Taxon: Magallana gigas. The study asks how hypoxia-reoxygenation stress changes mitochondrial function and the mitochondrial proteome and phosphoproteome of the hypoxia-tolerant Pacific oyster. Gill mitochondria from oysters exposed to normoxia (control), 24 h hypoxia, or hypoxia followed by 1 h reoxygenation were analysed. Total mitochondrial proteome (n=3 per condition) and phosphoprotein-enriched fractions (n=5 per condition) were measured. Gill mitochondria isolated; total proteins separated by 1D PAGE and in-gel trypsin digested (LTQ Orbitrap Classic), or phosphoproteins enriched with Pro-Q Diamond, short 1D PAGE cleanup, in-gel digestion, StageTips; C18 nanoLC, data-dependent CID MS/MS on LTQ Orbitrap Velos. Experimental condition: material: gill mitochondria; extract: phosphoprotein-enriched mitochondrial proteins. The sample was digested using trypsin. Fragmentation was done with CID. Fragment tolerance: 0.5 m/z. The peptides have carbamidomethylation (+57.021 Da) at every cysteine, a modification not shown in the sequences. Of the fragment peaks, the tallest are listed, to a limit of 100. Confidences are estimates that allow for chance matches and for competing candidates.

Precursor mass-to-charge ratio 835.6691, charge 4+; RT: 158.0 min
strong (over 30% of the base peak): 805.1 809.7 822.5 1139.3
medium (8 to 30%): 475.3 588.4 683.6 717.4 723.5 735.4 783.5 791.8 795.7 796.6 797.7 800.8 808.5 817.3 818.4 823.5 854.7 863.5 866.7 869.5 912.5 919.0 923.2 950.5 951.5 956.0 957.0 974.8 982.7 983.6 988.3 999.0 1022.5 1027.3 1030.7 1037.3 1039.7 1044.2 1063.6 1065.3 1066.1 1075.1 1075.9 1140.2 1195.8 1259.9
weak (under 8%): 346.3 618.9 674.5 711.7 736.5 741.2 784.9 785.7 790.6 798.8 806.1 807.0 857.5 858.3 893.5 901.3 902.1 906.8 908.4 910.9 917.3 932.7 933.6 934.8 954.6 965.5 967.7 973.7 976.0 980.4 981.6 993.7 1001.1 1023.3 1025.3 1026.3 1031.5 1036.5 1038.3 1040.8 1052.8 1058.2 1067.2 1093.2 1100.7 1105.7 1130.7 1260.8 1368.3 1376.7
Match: ELAENAMHNLLENEVEQIAQLQSFIEAQK
Certainty: 0.99
Alternatives: none
Formula: C144H231N39O50S
Calculated monoisotopic mass: 3338.6453 Da
Mass error: +0.6 ppm
Explained intensity: 38%
Bonds covered: 14 of 28
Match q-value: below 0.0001
Observed mass: 3338.647 Da
Order taken from the database: E1-L11, N13-E14, Q17-I18, A27-K29
Marked peaks: 822.5 -> y7, 805.1 -> b14^2, 1139.3 -> b20^2, 1039.7 -> b18^2, 823.5 -> y7 iso1, 817.3 -> y14^2, 950.5 -> y8, 735.4 -> y6, 475.3 -> y4, 1066.1 -> b19-H2O^2, 919.0 -> b16^2, 1030.7 -> b18-H2O^2, 1075.1 -> b19^2, 588.4 -> y5, 951.5 -> y8 iso1, 1063.6 -> y9, 988.3 -> y17^2, 866.7 -> y15^2, 1195.8 -> b21^2, 854.7 -> b15^2, 717.4 -> y6-H2O, 1259.9 -> b22^2, 683.6 -> b12^2, 618.9 -> b11^2, 1376.7 -> b24^2, 736.5 -> y6 iso1, 346.3 -> y3